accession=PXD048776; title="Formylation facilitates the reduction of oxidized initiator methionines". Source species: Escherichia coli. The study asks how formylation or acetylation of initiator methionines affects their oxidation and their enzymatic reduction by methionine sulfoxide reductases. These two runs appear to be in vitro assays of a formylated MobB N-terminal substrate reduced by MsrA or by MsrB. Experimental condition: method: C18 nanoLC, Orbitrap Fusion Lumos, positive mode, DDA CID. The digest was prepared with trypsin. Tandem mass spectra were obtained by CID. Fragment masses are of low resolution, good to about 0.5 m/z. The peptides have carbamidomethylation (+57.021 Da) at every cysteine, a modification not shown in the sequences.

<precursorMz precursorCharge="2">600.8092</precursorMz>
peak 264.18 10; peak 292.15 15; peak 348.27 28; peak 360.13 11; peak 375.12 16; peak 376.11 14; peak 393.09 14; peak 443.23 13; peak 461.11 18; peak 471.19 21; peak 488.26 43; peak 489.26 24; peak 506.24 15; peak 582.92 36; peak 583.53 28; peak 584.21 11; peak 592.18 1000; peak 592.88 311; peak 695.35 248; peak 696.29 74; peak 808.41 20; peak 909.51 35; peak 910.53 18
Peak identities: 695.35 -> y6 | 348.27 -> y6²⁺ | 808.41 -> y7 | 909.51 -> y8 | 292.15 -> b2 | 506.24 -> b4 | 375.12 -> b3-H2O | 488.26 -> b4-H2O | 592.18 -> precursor-H2O²⁺ | 696.29 -> y6 M+1 | 910.53 -> y8 M+1
Peptide: QYTIPTHQGR - 90%
Modifications: none; Calculated mass: 1199.6047 Da; Bond coverage: 3 of 9; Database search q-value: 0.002; Measured neutral mass: 1199.604 Da; Specificity: one end was not made by the enzyme